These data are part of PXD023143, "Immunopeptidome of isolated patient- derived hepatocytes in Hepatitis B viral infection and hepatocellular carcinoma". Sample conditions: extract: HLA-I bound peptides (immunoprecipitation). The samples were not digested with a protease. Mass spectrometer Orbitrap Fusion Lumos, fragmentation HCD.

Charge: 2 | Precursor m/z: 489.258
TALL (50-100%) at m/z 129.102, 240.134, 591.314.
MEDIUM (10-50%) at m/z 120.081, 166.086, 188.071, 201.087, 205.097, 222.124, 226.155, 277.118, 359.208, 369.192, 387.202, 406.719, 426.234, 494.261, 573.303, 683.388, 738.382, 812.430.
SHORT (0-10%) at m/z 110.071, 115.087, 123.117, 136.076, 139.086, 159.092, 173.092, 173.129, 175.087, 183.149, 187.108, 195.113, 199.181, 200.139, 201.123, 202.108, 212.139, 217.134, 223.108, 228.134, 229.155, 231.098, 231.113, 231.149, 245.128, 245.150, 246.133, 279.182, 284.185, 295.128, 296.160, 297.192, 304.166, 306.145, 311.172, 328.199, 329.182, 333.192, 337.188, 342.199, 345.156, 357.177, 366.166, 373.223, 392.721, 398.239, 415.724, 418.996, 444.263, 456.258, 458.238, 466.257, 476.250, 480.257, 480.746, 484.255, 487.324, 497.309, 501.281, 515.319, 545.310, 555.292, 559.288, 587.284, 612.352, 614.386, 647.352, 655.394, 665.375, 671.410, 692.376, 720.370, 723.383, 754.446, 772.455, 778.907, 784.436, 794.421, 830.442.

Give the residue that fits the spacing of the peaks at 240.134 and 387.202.
A residue mass of 147.068, that of phenylalanine (F), matches the observed gap of 147.068.

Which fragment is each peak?
ion	m/z
y1 +F	166.086
y2 +E	295.128
y3 +A	366.166
y4 +K	494.261
y5 +P	591.314
y5(2+)	296.160
y6 +F	738.382
b2 +[Gln->pyro-Glu]-QK	240.134
b3 +F	387.202
b4 +P	484.255
b5 +K	612.352
b6 +A	683.388
b6(2+)	342.199
b7 +E	812.430
b7(2+)	406.719
y2-18	277.118
y4-18	476.250
y5-18	573.303
y6-18	720.370
b2-18	222.124
b2-17	223.108
b3-18	369.192
b6-18	665.375
b6-18(2+)	333.192
b7-18	794.421
a2	212.139
a3	359.208
a4	456.258
a6	655.394
a7	784.436
p-18(2+)	480.257
p-17(2+)	480.746
internal-AE-28	173.092
internal-KA	200.139
internal-AE	201.087
internal-FP-28	217.134
internal-PK	226.155
internal-FP	245.128
internal-PKA	297.192
internal-KAE-18	311.172
internal-KAE	329.182
internal-KFP	373.223
internal-PKAE	426.234
internal-FPKA	444.263
imm(F)	120.081

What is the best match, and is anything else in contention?
[Gln->pyro-Glu]-QKFPKAEF 0.99
Further peaks fit a co-eluting peptide: KTSVVVGTW (2+), giving y1 205.097, y2 306.145, b5 515.319, b6 614.386, b7 671.410, b8 772.455